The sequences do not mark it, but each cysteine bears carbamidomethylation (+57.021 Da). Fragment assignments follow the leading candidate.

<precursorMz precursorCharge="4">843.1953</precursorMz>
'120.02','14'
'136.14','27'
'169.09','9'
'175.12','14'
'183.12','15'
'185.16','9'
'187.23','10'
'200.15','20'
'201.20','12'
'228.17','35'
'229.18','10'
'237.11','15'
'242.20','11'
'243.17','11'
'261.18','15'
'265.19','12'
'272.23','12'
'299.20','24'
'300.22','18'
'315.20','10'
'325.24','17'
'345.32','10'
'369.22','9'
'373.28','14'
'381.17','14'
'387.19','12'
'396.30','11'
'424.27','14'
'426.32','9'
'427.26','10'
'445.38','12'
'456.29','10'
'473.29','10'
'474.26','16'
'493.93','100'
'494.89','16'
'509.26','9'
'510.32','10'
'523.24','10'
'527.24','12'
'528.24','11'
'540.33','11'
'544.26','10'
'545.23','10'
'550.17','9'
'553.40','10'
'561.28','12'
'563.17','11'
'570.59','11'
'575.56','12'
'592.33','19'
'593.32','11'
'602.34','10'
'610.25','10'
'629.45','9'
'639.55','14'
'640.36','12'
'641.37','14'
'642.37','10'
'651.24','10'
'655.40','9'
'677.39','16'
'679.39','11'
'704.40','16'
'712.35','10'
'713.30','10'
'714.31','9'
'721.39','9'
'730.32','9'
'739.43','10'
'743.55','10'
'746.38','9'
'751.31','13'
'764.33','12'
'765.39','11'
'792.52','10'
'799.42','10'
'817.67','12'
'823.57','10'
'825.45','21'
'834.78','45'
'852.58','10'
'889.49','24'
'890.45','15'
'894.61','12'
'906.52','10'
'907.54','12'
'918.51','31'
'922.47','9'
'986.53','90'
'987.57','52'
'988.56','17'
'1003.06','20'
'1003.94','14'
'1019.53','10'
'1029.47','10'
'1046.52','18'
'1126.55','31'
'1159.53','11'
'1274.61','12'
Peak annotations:
493.93	y8^2
986.53	y8
987.57	y8 isotope
136.14	imm. Y
889.49	y7
1003.06	y18^2
677.39	y5
890.45	y7 isotope
237.11	a2
175.12	y1
265.19	b2
764.33	b6
523.24	b4
651.24	b5
792.52	y6
Candidates, best first:
1. TYEEQLQSSGLEPAPINVSLNLPPDLYLLR, 90%
Mods: none; Chemical formula: C152H241N37O49; Precursor error: +0.5 ppm; Order not shown by the fragments: T1-Y2, Q7-E12, P13-L22, L26-L29

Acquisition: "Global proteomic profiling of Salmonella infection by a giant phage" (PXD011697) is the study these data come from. Experimental condition: organism: Salmonella enterica serovar Typhimurium; material: cells; medium: M9CA medium with glucose. Proteins were cut into peptides with trypsin. The instrument was Orbitrap Fusion Lumos. Fragment masses are of low resolution, good to about 0.5 m/z.